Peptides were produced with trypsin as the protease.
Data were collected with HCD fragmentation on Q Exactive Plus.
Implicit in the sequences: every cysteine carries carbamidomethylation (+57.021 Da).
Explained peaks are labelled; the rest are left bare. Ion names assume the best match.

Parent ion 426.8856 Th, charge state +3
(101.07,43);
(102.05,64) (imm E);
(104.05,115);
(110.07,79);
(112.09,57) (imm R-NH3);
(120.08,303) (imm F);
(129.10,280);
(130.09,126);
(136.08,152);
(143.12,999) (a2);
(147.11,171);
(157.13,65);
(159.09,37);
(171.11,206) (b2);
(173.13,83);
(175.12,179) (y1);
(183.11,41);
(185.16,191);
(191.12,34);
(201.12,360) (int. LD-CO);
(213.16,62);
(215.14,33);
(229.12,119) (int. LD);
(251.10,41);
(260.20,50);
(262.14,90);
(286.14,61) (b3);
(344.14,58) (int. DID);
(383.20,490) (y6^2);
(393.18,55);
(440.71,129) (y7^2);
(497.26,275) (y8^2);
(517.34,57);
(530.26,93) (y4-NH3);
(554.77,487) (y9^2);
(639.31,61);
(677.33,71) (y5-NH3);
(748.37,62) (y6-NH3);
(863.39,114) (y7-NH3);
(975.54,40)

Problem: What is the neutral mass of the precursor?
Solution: 1277.635 Da, the result of (m/z minus 1.00728) times 3.

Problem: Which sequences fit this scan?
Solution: GLDIDAFSRER (very strong)

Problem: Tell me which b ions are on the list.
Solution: b2 and b3.

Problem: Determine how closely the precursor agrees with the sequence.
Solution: theoretical_mz=426.8861; error=-1.1 ppm.

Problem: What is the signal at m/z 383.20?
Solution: The ion y6^2 accounts for m/z 383.20: the last 6 residues (AFSRER), charge 2+.

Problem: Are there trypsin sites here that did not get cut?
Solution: 1, on the C-terminal side of R9.